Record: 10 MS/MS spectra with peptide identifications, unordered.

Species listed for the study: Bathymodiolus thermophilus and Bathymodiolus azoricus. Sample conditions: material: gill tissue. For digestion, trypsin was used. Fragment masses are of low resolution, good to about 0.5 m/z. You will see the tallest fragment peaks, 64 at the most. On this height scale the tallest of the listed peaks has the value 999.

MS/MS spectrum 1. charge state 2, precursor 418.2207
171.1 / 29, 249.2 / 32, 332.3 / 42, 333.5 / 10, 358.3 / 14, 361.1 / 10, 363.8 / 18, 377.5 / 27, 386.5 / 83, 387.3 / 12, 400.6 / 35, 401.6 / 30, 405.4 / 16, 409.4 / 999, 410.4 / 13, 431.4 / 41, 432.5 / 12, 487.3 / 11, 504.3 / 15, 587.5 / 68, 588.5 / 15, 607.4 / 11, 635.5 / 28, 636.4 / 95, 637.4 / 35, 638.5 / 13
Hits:
1) M(+15.99)TGVVANK (90%)
Modified residues: oxidation on M1 | Molecular formula: C34H62N10O12S
Assignments: 249.2 b2, 332.3 y3, 409.4 p-H2O++, 431.4 y4, 432.5 y4 isotope, 587.5 y6, 588.5 y6 isotope

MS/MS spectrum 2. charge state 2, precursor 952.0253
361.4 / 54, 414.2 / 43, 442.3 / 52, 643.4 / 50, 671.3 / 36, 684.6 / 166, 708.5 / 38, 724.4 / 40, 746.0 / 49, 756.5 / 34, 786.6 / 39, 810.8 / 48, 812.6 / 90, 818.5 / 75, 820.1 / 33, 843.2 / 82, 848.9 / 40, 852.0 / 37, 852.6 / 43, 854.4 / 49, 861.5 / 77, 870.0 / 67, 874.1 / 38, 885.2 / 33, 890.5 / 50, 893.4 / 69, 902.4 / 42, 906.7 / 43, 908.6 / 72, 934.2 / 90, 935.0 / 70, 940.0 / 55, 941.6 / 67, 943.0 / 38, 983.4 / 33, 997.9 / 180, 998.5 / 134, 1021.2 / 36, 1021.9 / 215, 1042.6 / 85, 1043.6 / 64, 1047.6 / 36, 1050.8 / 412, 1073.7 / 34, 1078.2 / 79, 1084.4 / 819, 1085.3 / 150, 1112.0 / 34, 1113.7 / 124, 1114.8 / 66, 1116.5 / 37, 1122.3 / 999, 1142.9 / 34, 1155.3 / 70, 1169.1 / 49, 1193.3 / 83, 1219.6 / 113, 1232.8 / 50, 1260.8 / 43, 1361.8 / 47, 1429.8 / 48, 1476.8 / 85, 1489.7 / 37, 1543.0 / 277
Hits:
1) TVLIDTM(+15.99)ATEQPIITIK (99%)
Modified residues: oxidation on M7 | Molecular formula: C84H147N19O28S
Assignments: 361.4 y3, 643.4 b6, 684.6 y6, 812.6 y7, 843.2 y15-H2O++, 861.5 b8, 941.6 y8, 1042.6 y9, 1043.6 y9 isotope, 1073.7 b10-H2O, 1113.7 y10, 1114.8 y10 isotope, 1219.6 b11, 1260.8 y11, 1361.8 y12, 1429.8 b13, 1476.8 y13, 1543.0 b14

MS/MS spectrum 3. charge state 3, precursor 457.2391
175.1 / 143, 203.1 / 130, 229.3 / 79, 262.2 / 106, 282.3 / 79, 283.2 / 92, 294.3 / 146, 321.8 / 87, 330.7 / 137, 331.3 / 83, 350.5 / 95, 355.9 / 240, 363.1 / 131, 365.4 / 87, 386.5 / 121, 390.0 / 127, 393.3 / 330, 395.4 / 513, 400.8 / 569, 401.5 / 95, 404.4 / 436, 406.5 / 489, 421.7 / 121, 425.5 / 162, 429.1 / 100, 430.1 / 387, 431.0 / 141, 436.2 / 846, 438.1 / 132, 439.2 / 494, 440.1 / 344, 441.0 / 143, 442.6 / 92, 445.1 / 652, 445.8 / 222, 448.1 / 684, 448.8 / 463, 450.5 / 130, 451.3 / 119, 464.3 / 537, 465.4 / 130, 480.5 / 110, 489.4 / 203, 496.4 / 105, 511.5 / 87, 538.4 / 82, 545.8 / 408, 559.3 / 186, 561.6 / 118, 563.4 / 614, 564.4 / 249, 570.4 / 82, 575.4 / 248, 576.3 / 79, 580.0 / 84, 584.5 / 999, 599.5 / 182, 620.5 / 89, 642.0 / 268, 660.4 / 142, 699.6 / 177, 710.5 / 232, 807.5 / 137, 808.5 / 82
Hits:
1) SDKVETM(+15.99)VAVFK (99%)
Modified residues: oxidation on M7 | Molecular formula: C60H100N14O20S
Assignments: 175.1 a2, 203.1 b2, 282.3 y5++, 294.3 y2, 321.8 b6-H2O++, 330.7 b6++, 355.9 y6++, 393.3 y3, 404.4 b7++, 406.5 y7++, 430.1 b4, 431.0 b4 isotope, 464.3 y4, 465.4 y4 isotope, 489.4 b9++, 559.3 b5, 563.4 y5, 564.4 y5 isotope, 584.5 y10++, 642.0 y11++, 660.4 b6, 710.5 y6, 807.5 b7, 808.5 b7 isotope

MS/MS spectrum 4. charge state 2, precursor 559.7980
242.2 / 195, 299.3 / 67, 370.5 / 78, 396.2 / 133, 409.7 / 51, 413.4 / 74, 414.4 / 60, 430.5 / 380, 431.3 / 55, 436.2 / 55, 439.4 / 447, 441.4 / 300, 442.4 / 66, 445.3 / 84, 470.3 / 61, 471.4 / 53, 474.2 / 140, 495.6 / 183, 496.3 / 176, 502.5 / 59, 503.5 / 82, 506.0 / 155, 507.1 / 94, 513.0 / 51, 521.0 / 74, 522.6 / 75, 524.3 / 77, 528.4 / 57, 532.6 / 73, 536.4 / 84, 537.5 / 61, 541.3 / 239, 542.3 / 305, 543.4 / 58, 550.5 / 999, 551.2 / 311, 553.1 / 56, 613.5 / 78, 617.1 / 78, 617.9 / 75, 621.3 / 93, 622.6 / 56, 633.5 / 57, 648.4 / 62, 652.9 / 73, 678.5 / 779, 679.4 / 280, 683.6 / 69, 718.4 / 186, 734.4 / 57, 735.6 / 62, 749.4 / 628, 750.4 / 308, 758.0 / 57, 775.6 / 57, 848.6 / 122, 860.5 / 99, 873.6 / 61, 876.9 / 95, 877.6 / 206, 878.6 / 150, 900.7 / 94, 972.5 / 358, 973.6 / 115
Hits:
1) AGIQAGDM(+15.99)IVK (99%)
Modified residues: oxidation on M8 | Molecular formula: C47H83N13O16S
Assignments: 242.2 b3, 439.4 y8++, 441.4 b5, 442.4 b5 isotope, 470.3 a6, 550.5 p-H2O++, 621.3 y5, 678.5 y6, 679.4 y6 isotope, 749.4 y7, 750.4 y7 isotope, 860.5 y8-NH3, 873.6 b9, 877.6 y8, 972.5 b10, 973.6 b10 isotope

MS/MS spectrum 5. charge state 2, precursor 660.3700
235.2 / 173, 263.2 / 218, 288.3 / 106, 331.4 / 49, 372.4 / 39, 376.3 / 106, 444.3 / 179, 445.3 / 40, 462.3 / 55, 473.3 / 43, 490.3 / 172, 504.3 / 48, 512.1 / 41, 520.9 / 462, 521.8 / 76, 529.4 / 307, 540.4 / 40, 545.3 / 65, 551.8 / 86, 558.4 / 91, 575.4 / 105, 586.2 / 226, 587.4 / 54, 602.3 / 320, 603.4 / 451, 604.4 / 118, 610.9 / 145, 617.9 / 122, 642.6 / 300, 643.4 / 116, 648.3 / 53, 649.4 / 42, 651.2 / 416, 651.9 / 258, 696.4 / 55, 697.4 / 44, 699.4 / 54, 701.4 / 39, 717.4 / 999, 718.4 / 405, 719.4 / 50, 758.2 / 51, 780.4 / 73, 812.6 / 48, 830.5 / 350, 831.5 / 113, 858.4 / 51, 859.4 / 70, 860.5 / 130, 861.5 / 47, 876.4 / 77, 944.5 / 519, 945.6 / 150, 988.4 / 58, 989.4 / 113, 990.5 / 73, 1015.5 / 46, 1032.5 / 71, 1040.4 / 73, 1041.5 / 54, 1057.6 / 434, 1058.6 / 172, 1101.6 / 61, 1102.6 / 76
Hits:
1) VYLNIDGTGVLR (99%)
Modified residues: none | Molecular formula: C59H98N16O18
Assignments: 235.2 a2, 263.2 b2, 288.3 y2, 376.3 b3, 444.3 y4, 445.3 y4 isotope, 462.3 a4, 473.3 b4-NH3, 490.3 b4, 529.4 y10++, 545.3 y5, 575.4 a5, 586.2 b5-NH3, 587.4 b5-NH3 isotope, 602.3 y6, 603.4 b5, 604.4 b5 isotope, 610.9 y11++, 651.2 p-H2O++, 699.4 y7-H2O, 701.4 b6-NH3, 717.4 y7, 812.6 y8-H2O, 830.5 y8, 831.5 y8 isotope, 858.4 b8-H2O, 859.4 b8-NH3, 876.4 b8, 944.5 y9, 945.6 y9 isotope, 1015.5 b10-NH3, 1032.5 b10, 1057.6 y10, 1058.6 y10 isotope

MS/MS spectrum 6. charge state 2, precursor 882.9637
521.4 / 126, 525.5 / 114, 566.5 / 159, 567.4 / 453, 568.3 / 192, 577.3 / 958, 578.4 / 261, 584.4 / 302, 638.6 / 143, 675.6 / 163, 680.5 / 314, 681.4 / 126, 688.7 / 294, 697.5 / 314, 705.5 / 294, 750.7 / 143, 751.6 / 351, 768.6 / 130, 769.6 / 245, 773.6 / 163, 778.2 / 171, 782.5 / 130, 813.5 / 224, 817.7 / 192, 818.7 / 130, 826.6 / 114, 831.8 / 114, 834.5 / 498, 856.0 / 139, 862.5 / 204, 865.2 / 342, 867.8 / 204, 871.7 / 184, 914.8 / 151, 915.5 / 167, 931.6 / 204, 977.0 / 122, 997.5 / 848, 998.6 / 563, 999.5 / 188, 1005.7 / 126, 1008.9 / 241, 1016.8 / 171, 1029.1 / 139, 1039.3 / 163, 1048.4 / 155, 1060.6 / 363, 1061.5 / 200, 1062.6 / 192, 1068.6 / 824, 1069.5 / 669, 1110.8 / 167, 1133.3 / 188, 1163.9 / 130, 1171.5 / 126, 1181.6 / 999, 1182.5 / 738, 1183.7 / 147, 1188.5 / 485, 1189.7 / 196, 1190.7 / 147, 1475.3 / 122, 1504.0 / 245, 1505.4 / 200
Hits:
1) TALANIIAYEQPFADK (90%)
Modified residues: none | Molecular formula: C81H125N19O25
Assignments: 566.5 b6-H2O, 567.4 b6-NH3, 568.3 b6-NH3 isotope, 577.3 y5, 578.4 y5 isotope, 584.4 b6, 680.5 b7-NH3, 681.4 b7-NH3 isotope, 697.5 b7, 705.5 y6, 768.6 b8, 834.5 y7, 931.6 b9, 997.5 y8, 998.6 y8 isotope, 1060.6 b10, 1061.5 b10 isotope, 1068.6 y9, 1069.5 y9 isotope, 1181.6 y10, 1182.5 y10 isotope, 1188.5 b11, 1189.7 b11 isotope, 1504.0 b14

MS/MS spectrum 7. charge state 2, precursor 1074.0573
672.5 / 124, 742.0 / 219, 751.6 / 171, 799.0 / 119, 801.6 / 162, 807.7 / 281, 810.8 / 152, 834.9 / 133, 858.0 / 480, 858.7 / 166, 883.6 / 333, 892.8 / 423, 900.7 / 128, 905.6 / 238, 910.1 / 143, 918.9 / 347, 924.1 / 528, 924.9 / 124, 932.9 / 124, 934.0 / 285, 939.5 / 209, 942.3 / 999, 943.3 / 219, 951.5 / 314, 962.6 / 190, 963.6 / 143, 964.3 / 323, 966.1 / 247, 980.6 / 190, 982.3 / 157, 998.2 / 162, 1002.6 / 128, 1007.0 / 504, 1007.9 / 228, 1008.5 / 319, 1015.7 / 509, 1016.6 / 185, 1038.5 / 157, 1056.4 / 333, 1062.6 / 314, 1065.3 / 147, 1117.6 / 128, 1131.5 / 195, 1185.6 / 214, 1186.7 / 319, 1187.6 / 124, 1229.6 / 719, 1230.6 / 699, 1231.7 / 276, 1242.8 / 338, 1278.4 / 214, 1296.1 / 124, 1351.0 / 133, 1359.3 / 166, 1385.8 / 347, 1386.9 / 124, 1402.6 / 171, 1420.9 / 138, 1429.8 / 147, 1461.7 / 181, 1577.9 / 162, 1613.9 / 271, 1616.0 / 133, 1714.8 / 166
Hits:
1) RLNVSSTM(+15.99)GPGIGVDITSVEV (90%)
Modified residues: oxidation on M8 | Molecular formula: C90H155N25O33S
Assignments: 807.7 b16++, 858.0 b17++, 905.6 b8, 962.6 b9, 963.6 b9 isotope, 1015.7 b20++, 1065.3 p-H2O++, 1185.6 y12, 1229.6 b12, 1230.6 b12 isotope, 1242.8 y13, 1385.8 b14, 1386.9 b14 isotope, 1577.9 y16, 1613.9 b16, 1714.8 b17

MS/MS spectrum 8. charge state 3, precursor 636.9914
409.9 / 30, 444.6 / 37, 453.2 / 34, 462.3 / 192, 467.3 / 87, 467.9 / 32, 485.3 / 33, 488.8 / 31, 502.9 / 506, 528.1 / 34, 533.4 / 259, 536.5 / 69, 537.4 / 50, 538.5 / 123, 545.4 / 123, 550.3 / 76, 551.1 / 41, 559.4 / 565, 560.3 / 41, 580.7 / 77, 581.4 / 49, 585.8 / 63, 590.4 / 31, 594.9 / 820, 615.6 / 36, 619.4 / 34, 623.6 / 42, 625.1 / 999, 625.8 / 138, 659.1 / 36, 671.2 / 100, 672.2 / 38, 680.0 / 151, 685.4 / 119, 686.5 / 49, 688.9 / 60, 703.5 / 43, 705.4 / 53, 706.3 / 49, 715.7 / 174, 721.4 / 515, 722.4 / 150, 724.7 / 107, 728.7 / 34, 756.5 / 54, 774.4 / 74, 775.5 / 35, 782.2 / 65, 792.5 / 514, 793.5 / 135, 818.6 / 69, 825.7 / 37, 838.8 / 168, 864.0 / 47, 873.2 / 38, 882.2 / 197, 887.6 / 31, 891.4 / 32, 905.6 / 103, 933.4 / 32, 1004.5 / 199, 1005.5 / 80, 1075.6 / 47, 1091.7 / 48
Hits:
1) M(+15.99)NKSDLIDAIASTADLSK (99%)
Modified residues: oxidation on M1 | Molecular formula: C79H137N21O31S
Assignments: 462.3 y4, 467.3 b8++, 502.9 b9++, 533.4 y5, 559.4 b10++, 594.9 b11++, 680.0 b13-H2O++, 688.9 b13++, 705.4 b6, 721.4 y7, 722.4 y7 isotope, 724.7 b14++, 774.4 y8-H2O, 792.5 y8, 793.5 y8 isotope, 818.6 b7, 838.8 b16++, 882.2 b17++, 905.6 y9, 933.4 b8, 1004.5 b9, 1005.5 b9 isotope, 1091.7 y11

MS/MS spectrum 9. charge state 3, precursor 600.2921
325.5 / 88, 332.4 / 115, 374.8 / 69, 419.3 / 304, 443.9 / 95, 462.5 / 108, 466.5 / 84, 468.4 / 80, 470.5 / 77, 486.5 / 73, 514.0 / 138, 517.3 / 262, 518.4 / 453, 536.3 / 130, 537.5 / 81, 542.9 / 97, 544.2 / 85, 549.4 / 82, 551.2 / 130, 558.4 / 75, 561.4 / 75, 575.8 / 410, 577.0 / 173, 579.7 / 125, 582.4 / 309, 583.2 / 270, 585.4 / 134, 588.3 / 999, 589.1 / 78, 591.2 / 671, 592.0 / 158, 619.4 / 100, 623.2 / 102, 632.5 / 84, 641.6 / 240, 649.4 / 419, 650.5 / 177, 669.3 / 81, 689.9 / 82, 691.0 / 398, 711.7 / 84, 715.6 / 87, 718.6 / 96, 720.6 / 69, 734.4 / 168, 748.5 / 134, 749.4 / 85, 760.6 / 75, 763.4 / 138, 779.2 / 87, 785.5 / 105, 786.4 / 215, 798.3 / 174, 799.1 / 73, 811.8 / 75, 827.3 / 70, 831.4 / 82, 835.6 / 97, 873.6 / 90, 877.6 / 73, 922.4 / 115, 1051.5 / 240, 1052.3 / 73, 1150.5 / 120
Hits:
1) NNLNYTTTEVMVSAGGK (99%)
Modified residues: none | Molecular formula: C75H123N21O28S
Assignments: 325.5 y7++, 374.8 y8++, 419.3 y5, 517.3 b9-H2O++, 518.4 y6, 575.8 b10++, 591.2 y12++, 619.4 b5, 641.6 b11++, 649.4 y7, 650.5 y7 isotope, 691.0 b12++, 734.4 b13++, 748.5 y8, 877.6 y9, 1051.5 b9, 1052.3 b9 isotope, 1150.5 b10

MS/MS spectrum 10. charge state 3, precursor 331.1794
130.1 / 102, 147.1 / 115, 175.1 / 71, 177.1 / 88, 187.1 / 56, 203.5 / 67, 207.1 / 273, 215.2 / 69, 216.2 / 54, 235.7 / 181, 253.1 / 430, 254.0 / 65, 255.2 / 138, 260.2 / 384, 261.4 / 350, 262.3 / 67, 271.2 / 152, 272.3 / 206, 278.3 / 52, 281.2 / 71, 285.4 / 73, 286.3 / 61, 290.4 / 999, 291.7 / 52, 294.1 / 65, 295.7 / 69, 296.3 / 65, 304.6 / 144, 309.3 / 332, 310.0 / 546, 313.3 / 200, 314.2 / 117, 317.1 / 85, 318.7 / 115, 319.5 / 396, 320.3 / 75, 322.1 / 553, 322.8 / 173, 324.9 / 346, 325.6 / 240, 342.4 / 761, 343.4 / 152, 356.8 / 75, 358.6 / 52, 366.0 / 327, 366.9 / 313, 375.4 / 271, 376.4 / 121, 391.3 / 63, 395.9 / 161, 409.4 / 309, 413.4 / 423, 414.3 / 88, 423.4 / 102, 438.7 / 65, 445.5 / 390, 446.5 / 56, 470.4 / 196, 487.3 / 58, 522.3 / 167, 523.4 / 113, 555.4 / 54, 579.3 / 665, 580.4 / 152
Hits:
1) KAAAAGM(+15.99)DIK (99%)
Modified residues: oxidation on M7 | Molecular formula: C41H74N12O14S
Assignments: 130.1 y1-NH3, 147.1 y1, 207.1 b5++, 235.7 b6++, 260.2 y2, 271.2 b3, 290.4 y5++, 309.3 b7++, 342.4 b4, 375.4 y3, 413.4 b5, 414.3 b5 isotope, 423.4 b9++ or y9-H2O++, 470.4 b6, 522.3 y4, 579.3 y5, 580.4 y5 isotope